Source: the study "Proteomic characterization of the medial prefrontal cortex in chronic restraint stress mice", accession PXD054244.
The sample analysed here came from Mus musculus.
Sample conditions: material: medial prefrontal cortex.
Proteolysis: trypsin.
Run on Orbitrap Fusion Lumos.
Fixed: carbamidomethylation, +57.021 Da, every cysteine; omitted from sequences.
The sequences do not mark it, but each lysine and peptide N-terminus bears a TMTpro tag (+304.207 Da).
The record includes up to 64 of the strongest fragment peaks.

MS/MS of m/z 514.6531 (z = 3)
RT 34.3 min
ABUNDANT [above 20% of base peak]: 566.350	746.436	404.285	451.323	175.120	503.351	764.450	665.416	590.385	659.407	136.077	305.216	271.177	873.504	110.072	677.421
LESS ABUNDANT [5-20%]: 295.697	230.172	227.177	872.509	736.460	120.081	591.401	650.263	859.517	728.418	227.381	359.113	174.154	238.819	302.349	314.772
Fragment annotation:
* 451.323 = y1
* 566.350 = y2
* 665.416 = y3
* 404.285 = b1
* 503.351 = b2
* 590.385 = b3
* 677.421 = b4
* 764.450 = b5
* 659.407 = b4-H2O
* 746.436 = b5-H2O
* 859.517 = b6-H2O
* 736.460 = a5
* 305.216 = intact tag
Putative peptide: VVSSSIVDK
Posterior probability: 0.99
Modifications: only the fixed ones
Theoretical neutral mass: 1540.9322 Da
Share of listed intensity explained: 65%
Bonds covered: 8 of 8
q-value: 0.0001
From protein: 26S proteasome regulatory subunit 10B (Psmc6, P62334)
Position in protein: 198-206
Species: Mus musculus
Observed mass: 1540.937 Da
Order taken from the database: none